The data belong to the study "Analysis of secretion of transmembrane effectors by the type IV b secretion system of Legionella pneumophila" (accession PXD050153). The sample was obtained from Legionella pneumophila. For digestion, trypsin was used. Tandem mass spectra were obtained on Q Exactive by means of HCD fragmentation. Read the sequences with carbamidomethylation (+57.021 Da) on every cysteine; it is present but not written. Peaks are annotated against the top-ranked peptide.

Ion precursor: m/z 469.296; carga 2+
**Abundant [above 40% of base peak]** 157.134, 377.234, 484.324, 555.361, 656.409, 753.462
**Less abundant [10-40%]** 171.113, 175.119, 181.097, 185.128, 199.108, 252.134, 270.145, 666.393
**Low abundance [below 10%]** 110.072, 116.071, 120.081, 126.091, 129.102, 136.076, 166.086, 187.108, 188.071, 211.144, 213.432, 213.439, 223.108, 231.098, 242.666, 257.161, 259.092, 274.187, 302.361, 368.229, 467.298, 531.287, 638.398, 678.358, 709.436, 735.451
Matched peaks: 175.119 y1+; 274.187 y2+; 484.324 y4+; 242.666 y4++; 555.361 y5+; 656.409 y6+; 753.462 y7+; 377.234 y7++; 185.128 b2+; 257.161 y2-NH3+; 467.298 y4-NH3+; 638.398 y6-H2O+; 735.451 y7-H2O+; 368.229 y7-H2O++; 157.134 a2+; 171.113 PT-CO internal; 181.097 PT-H2O internal; 199.108 PT internal; 211.144 LP internal; 252.134 PTA-H2O internal; 270.145 PTA internal
Call: ALPTAPIVR
Chance of being right: 99%
Mods: none
Formula: C43H76N12O11
Calculated monoisotopic mass: 936.5757 Da
Backbone bonds with an ion: 6 of 8
Protein match: Translation initiation factor IF-2 (infB, Q5ZRV4)
Protein positions: 279-287